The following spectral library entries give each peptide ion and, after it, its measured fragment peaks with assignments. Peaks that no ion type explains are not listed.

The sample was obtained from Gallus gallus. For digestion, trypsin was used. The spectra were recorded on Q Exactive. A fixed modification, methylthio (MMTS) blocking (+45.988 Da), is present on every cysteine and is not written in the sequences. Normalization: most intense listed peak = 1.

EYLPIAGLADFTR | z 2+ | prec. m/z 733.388
120.081,0.171(Imm-F) 136.076,0.200(Imm-Y)
175.119,0.095(y(1)) 183.149,0.521(int. LP-CO)
211.144,0.262(int. LP) 265.118,0.567(a(2))
275.105,0.118(b(2)-H2O) 282.180,0.099(int. PIA)
293.114,0.399(b(2)) 324.229,0.033(int. LPI)
406.203,0.033(b(3)) 423.238,0.166(y(3))
530.794,0.196(y(10)++) 609.300,0.120(y(5))
779.402,0.377(y(7)) 850.442,0.673(y(8))
963.527,0.157(y(9)) 1043.551,0.035(b(10))
1060.582,1.000(y(10))
P(correct): 0.99

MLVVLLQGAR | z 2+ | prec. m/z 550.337
104.052,0.195(Imm-M) 175.119,0.263(y(1))
217.137,1.000(a(2)) 245.132,0.730(b(2))
303.176,0.113(y(3)) 312.228,0.088(int. LVV)
344.201,0.249(b(3)) 414.214,0.068(y(4)-NH3)
431.238,0.168(y(4)) 544.321,0.366(y(5))
657.404,0.656(y(6)) 756.473,0.790(y(7))
855.541,0.704(y(8)) 968.624,0.091(y(9))
P(correct): 0.99

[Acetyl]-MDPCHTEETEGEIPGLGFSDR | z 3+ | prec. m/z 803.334
102.055,0.158(Imm-E) 110.072,0.062(Imm-H)
120.081,0.043(Imm-F) 155.082,0.113(int. PG)
175.119,0.143(y(1)) 187.072,0.098(int. EG)
424.717,0.330(y(8)++) 581.267,0.153(y(5))
672.196,0.043(b(5)) 694.354,0.060(y(6))
751.373,0.169(y(7)) 848.426,1.000(y(8))
961.513,0.041(y(9)) 1031.335,0.112(b(8))
1114.362,0.075(b(9)-H2O) 1132.373,0.064(b(9))
1261.416,0.061(b(10)) 1318.441,0.081(b(11))
1419.483,0.040(a(12)) 1447.482,0.270(b(12))
P(correct): 0.99

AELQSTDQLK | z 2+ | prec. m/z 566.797
130.087,0.376(y(1)-NH3) 147.113,1.000(y(1))
173.092,0.334(a(2)) 201.089,0.471(b(2))
260.197,0.090(y(2)) 401.209,0.136(y(7)-H2O++)
503.284,0.049(y(4)) 604.331,0.067(y(5))
691.365,0.474(y(6)) 802.394,0.183(y(7)-NH3)
819.419,0.132(y(7)) 932.502,0.139(y(8))
P(correct): 0.99